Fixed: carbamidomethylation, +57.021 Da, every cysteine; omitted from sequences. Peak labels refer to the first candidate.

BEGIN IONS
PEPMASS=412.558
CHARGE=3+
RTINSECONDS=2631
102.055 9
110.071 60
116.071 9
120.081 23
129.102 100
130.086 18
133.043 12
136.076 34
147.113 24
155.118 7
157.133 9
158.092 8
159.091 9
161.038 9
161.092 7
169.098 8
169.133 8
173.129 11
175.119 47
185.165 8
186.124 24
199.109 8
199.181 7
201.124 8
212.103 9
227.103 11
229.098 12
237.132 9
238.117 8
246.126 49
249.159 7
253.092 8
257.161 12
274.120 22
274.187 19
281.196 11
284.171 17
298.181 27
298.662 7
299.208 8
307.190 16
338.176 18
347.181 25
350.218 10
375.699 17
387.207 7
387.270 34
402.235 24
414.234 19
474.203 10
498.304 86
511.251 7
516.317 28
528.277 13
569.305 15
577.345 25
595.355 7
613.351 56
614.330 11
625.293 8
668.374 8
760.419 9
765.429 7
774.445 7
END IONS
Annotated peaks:
| m/z | ion |
|---|---|
| 147.11 | y1 |
| 402.24 | y4 |
| 375.70 | y7 2+ |
| 274.12 | b2 |
| 387.21 | b3 |
| 129.10 | y1-H2O |
| 130.09 | y1-NH3 |
| 201.12 | y2-NH3 |
| 133.04 | a1 |
| 246.13 | a2 |
| 350.22 | internal LVH |
| 110.07 | immonium H |
Putative peptide: CILVHPNPSAK
Chance of being right: 99%
PTMs: only the fixed ones
Elemental formula: C54H90N16O15S
Backbone bonds with an ion: 5 of 10
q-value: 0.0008
Protein match: LAIKA domain-containing protein (DPMN_025437, A0A9D4RDM5)
Residues: 50-60

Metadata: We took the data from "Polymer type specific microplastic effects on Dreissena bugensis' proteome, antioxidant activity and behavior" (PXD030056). The sample was obtained from Dreissena rostriformis bugensis. Sample details: material: digestive gland. The protease used was trypsin. The peptides were measured on Q Exactive HF-X.